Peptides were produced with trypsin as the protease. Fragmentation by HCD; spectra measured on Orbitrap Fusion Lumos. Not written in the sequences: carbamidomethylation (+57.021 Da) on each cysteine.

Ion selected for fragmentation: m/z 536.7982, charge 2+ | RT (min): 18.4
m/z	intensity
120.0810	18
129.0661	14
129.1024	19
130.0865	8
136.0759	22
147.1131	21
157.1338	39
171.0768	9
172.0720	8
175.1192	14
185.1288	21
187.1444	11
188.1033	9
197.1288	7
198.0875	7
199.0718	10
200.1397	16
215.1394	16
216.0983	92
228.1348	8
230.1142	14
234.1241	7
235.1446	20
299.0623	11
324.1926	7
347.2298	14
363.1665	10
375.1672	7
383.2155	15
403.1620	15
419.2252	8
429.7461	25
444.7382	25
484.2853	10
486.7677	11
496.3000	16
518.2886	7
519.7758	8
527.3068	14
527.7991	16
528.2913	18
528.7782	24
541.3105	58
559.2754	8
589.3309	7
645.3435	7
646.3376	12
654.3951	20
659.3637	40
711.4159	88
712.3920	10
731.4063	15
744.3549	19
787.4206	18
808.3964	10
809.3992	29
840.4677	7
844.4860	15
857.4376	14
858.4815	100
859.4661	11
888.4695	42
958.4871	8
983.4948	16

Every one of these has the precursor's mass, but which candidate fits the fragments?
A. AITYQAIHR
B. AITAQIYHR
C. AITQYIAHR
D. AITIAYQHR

C: AITQYIAHR.

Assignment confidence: almost certain, 99%
Ion assignments: Imm-Y 136.08 | a2+ 157.13 | y1+ 175.12 | b2+ 185.13 | y3+ 383.22 | y7++ 444.74 | y4+ 496.30 | precursor-H2O++ 527.80 | precursor-NH3++ 528.29 | y5+ 659.36 | y6+ 787.42 | y7+ 888.47
Further peaks fit a co-eluting peptide: TNFGIGHSIK (2+), giving y1+ 147.11 | b2+ 216.10 | y3+ 347.23 | b3+ 363.17 | y4+ 484.29 | y5+ 541.31 | y6+ 654.40 | y7+ 711.42 | y8+ 858.48